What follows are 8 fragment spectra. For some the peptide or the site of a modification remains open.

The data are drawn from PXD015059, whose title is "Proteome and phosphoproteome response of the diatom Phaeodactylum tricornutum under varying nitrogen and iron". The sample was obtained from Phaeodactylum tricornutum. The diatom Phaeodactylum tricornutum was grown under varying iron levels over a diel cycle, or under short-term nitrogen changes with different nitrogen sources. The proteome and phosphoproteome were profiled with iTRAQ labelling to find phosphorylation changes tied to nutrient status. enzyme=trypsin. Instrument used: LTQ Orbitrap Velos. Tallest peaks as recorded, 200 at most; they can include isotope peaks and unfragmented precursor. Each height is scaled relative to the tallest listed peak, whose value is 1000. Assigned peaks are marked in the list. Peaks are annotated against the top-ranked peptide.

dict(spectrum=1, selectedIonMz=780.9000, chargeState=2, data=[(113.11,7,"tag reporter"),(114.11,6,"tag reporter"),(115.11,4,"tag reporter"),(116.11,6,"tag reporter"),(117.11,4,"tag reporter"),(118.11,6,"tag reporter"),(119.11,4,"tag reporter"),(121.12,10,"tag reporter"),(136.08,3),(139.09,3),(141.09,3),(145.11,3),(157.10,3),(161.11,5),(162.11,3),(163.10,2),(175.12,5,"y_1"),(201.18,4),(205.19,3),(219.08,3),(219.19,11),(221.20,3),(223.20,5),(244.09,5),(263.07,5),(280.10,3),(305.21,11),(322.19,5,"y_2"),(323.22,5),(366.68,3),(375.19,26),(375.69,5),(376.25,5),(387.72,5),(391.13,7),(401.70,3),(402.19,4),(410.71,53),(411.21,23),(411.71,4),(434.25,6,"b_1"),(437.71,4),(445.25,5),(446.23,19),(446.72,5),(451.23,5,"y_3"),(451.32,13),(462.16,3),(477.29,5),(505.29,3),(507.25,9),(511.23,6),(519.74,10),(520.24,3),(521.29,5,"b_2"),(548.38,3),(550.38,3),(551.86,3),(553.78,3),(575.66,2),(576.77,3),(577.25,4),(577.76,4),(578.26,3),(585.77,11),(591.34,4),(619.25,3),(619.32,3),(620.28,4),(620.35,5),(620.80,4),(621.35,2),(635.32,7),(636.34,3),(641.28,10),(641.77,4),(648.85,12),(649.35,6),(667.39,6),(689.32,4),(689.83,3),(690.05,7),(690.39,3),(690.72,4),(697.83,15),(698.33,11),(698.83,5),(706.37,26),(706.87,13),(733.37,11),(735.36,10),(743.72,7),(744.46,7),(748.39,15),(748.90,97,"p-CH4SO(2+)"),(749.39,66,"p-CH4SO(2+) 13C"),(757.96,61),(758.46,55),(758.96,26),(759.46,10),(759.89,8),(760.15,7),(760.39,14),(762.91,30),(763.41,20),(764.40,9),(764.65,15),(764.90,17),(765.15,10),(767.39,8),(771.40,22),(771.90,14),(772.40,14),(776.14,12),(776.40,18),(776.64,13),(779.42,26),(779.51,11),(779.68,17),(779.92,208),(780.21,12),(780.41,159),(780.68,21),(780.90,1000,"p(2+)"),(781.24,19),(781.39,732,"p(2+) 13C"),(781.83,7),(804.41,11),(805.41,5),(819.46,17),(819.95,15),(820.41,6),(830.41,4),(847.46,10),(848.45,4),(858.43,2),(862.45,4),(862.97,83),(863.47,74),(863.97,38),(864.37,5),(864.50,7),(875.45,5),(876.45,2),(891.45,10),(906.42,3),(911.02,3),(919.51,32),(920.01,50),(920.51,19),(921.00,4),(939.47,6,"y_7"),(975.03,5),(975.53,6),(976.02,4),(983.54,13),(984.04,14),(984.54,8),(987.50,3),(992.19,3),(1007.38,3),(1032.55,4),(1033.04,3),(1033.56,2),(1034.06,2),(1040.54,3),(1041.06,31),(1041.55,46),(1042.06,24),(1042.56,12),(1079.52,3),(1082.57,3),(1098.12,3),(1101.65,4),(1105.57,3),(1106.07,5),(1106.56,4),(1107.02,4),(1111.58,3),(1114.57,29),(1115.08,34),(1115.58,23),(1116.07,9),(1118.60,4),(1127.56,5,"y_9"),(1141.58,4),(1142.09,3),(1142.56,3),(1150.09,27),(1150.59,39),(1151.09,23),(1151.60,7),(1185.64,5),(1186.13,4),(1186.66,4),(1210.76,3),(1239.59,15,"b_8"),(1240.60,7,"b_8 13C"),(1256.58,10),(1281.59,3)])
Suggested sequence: (itraq8)-ESTLM(ox)IDEFR, less likely
Measured neutral mass: 1559.785 Da

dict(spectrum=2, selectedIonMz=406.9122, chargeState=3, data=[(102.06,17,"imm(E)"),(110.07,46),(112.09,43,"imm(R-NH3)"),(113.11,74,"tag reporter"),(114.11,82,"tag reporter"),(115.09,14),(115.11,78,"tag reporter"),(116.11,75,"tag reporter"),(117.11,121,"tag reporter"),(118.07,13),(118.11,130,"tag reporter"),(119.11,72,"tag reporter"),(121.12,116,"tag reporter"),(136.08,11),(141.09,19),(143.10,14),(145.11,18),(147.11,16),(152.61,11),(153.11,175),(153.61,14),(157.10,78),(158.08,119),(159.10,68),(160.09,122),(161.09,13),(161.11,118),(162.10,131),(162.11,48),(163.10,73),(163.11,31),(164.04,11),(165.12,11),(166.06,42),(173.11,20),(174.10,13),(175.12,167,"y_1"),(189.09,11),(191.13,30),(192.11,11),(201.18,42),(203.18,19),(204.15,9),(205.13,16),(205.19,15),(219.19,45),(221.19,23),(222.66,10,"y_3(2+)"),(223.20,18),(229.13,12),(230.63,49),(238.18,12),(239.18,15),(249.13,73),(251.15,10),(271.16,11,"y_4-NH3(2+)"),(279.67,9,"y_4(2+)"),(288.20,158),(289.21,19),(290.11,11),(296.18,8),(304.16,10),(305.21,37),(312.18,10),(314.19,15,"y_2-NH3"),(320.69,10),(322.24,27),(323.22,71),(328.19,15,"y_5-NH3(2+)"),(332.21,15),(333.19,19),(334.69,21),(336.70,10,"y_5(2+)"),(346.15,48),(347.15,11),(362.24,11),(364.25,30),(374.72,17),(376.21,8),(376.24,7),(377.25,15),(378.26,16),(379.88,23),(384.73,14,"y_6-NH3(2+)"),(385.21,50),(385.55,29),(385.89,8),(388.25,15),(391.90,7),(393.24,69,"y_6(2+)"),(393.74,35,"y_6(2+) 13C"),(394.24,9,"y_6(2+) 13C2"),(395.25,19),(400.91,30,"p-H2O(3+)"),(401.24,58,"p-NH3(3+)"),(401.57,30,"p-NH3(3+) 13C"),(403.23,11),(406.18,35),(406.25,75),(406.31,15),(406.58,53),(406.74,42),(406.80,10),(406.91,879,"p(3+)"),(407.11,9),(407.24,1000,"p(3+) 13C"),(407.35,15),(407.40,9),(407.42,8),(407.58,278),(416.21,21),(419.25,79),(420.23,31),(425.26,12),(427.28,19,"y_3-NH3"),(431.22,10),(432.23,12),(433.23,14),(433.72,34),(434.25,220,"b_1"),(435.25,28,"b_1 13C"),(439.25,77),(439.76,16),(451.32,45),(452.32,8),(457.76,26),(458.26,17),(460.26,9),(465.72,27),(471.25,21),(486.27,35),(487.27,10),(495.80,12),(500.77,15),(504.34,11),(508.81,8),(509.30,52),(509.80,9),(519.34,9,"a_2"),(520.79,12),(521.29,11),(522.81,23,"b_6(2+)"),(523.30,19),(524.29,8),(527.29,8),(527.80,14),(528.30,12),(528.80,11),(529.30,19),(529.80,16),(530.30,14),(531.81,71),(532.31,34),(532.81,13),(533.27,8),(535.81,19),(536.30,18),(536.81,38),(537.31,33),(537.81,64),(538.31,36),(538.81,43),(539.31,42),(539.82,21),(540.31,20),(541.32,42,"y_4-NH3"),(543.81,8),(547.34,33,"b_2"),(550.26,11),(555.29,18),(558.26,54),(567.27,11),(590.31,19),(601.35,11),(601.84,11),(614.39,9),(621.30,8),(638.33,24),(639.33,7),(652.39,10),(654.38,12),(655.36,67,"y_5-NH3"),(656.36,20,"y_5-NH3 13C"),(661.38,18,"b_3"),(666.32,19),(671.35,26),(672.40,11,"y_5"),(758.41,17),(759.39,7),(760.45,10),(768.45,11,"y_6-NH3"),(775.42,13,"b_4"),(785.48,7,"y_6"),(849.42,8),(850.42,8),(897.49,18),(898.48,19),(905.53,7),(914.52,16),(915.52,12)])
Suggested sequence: (itraq8)-EINNLRR, about even
Measured neutral mass: 1217.715 Da

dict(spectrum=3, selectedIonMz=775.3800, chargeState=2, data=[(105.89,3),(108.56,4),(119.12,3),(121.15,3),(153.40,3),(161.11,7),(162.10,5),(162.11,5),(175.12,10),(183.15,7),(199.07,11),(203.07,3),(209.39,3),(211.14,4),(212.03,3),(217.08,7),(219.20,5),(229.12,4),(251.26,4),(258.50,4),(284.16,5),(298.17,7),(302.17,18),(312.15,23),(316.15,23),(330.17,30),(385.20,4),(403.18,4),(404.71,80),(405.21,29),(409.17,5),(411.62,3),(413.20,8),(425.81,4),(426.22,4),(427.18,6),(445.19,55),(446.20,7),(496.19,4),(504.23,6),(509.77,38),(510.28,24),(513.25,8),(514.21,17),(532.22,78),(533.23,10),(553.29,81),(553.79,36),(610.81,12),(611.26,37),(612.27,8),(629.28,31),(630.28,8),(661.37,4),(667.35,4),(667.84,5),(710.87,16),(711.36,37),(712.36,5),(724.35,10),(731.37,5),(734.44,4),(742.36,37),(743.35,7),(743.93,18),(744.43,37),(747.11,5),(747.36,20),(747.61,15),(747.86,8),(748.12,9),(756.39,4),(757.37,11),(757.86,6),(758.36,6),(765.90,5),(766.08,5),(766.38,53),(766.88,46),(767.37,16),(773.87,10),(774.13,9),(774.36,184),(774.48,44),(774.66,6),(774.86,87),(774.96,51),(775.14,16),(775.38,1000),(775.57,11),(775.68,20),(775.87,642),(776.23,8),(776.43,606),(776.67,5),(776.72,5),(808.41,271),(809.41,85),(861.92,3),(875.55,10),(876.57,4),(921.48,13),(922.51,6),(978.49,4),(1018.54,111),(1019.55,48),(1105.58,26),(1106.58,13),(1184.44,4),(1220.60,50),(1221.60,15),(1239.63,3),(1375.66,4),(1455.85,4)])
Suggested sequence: none found
Measured neutral mass: 1548.745 Da

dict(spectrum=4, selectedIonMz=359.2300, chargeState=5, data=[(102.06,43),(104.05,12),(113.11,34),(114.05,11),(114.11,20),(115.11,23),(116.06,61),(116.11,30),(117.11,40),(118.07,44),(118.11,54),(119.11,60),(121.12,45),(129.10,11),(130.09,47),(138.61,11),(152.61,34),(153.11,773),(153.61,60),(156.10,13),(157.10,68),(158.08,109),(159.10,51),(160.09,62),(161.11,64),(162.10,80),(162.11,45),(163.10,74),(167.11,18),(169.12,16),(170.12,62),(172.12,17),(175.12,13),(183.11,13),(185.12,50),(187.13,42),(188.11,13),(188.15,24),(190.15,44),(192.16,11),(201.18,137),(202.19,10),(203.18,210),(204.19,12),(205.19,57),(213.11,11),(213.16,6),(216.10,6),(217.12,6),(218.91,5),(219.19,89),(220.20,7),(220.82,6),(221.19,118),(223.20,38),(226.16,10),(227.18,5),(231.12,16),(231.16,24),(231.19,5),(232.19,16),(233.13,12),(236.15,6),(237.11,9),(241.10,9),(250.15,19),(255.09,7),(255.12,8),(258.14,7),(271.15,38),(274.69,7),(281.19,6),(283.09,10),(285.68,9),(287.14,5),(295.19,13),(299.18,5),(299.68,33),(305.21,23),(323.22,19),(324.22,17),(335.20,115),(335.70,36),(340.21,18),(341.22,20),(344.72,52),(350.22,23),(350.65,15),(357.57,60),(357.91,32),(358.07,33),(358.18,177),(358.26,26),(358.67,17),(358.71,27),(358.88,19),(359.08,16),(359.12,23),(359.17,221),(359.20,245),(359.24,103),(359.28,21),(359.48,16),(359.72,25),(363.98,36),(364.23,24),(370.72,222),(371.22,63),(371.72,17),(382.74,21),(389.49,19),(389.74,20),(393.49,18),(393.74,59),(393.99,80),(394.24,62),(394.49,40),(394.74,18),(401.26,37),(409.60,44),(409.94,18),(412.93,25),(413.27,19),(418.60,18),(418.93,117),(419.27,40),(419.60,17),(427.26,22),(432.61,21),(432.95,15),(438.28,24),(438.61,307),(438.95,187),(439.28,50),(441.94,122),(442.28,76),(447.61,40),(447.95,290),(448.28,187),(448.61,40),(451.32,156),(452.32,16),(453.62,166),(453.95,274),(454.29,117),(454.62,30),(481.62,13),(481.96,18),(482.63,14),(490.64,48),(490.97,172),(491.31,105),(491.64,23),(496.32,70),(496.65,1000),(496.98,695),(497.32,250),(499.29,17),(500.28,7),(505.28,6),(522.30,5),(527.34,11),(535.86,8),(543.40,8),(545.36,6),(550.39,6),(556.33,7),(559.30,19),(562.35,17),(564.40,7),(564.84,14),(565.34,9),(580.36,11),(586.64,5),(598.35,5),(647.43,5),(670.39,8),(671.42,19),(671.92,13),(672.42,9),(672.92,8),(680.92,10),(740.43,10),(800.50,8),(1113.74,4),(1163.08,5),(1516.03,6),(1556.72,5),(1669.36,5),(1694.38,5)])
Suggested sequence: no peptide assigned
Measured neutral mass: 1791.114 Da

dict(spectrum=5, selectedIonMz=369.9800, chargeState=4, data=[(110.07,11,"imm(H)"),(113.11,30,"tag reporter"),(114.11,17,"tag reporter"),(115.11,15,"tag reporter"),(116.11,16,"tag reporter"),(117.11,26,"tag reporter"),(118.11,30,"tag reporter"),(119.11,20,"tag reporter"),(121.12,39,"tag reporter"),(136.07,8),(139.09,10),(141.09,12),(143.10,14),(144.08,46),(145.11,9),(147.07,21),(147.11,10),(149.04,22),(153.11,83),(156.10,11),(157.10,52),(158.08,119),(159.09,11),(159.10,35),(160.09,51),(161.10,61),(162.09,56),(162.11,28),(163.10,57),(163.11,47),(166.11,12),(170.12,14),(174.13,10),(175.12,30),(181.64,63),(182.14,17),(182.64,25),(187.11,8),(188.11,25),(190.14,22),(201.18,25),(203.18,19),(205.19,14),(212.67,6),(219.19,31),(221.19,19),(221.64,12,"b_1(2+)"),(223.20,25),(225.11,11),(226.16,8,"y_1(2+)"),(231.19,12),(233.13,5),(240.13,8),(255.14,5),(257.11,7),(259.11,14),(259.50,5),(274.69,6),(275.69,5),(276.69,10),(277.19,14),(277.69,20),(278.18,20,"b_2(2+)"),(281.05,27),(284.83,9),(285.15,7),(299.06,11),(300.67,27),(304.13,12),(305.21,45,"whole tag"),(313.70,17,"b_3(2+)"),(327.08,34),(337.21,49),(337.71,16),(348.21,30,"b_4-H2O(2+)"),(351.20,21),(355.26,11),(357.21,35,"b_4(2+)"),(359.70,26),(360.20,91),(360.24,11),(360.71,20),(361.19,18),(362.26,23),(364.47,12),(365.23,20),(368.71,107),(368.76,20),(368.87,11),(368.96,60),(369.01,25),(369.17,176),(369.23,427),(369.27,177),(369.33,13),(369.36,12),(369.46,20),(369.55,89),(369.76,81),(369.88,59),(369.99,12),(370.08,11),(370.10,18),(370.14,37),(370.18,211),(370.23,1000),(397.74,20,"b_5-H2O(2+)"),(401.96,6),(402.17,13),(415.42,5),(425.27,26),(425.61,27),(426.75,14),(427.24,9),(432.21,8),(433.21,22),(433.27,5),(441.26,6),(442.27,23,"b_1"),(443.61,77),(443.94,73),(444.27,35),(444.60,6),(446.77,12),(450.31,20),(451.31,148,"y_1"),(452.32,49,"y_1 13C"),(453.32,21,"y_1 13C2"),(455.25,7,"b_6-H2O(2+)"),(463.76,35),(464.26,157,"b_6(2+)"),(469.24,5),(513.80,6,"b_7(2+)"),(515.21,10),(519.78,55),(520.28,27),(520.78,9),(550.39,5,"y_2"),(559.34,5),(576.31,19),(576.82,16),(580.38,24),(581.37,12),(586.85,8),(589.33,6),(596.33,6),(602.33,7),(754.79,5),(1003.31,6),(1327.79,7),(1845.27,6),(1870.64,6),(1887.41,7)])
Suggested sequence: (itraq8)-HIASVDVK(itraq8), more likely than not
Measured neutral mass: 1475.891 Da

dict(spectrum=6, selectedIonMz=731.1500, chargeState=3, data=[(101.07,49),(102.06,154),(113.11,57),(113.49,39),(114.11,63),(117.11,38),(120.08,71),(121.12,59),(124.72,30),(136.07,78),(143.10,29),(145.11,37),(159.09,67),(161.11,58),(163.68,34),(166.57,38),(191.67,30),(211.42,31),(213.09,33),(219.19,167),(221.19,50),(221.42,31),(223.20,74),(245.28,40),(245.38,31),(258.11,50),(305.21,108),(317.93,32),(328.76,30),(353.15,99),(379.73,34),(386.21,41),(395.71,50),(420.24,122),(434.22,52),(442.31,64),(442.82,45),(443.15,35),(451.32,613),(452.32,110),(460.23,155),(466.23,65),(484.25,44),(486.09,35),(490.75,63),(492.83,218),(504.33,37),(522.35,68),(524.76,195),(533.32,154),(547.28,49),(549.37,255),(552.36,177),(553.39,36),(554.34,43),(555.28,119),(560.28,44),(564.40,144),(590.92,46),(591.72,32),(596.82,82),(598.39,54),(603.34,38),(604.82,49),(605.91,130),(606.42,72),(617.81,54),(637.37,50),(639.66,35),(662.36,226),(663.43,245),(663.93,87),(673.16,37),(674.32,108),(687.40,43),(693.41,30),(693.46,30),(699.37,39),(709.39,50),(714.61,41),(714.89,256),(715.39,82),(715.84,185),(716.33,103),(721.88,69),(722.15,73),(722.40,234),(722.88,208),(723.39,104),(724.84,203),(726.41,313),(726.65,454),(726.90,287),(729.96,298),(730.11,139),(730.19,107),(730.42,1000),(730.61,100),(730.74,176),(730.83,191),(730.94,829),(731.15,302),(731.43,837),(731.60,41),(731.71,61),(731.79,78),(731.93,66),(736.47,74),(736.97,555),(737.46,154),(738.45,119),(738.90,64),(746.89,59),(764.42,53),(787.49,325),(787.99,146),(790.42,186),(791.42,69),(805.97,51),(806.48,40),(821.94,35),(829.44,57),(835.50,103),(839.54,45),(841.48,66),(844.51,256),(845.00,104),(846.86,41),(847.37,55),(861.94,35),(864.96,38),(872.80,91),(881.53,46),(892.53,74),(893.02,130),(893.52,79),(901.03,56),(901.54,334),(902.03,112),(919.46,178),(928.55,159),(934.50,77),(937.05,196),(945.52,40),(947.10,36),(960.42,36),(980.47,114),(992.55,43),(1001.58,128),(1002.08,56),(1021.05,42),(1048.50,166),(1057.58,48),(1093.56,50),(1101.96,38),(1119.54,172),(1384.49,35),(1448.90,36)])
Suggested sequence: no peptide assigned
Measured neutral mass: 2190.428 Da

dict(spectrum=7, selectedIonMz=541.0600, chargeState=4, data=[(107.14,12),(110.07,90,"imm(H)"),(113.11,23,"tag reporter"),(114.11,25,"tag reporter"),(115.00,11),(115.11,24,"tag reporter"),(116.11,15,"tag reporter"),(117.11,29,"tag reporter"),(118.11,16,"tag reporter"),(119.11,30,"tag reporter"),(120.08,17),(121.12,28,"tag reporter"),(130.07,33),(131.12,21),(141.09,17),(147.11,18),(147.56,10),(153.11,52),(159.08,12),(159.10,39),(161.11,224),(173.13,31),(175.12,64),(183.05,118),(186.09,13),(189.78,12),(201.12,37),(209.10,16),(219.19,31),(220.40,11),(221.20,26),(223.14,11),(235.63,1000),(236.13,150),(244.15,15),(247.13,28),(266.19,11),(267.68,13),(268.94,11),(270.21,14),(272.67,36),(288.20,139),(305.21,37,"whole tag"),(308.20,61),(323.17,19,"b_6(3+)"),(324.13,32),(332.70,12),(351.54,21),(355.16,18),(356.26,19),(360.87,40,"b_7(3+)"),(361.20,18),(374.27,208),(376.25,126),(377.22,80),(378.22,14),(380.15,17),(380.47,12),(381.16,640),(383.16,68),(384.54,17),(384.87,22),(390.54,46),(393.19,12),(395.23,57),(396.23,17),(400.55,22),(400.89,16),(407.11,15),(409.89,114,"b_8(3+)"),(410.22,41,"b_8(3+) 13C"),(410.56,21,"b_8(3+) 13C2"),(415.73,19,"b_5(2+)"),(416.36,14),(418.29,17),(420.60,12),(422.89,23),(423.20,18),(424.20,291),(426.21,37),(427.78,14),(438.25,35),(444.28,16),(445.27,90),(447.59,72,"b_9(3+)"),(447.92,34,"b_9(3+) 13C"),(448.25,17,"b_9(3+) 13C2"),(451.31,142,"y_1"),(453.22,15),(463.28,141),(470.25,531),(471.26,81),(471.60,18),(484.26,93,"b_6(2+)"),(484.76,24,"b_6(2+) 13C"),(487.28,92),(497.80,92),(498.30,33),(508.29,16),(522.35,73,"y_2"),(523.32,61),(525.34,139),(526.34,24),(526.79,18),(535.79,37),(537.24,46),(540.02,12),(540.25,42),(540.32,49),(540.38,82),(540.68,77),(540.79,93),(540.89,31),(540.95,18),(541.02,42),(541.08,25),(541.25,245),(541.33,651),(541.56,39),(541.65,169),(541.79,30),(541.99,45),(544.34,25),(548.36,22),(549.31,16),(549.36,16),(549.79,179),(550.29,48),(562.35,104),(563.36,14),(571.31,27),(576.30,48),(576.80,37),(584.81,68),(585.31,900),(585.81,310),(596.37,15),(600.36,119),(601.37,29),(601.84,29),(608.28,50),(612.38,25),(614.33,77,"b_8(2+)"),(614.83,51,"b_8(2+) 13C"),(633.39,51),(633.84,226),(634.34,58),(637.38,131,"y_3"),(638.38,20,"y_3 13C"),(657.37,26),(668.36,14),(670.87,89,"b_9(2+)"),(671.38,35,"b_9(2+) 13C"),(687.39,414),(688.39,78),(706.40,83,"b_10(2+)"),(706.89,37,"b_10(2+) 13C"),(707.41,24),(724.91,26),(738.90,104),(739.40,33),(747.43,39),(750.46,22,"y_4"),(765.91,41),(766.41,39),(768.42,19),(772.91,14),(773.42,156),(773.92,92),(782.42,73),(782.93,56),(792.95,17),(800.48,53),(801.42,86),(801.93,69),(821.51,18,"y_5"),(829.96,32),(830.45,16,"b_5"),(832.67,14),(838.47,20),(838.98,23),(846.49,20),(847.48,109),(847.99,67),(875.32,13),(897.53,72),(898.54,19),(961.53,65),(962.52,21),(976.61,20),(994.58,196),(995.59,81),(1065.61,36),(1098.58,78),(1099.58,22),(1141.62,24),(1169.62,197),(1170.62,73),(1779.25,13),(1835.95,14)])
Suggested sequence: (itraq8)-HGAIM(ox)HLFLAIDAK(itraq8), more likely than not
Measured neutral mass: 2160.211 Da

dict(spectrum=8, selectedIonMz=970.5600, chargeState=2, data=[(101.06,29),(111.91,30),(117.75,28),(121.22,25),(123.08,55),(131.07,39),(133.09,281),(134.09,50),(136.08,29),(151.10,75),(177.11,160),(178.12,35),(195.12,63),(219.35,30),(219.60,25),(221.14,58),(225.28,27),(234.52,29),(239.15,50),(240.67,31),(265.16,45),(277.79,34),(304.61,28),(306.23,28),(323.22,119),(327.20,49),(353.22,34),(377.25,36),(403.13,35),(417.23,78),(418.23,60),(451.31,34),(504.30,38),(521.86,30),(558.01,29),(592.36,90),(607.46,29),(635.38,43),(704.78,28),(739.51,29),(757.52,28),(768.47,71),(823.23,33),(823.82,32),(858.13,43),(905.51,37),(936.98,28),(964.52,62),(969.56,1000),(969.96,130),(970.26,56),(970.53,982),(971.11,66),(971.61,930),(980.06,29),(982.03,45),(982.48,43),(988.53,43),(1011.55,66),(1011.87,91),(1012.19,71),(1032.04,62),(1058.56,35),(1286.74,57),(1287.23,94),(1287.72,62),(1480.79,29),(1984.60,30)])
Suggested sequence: no reliable match
Measured neutral mass: 1939.105 Da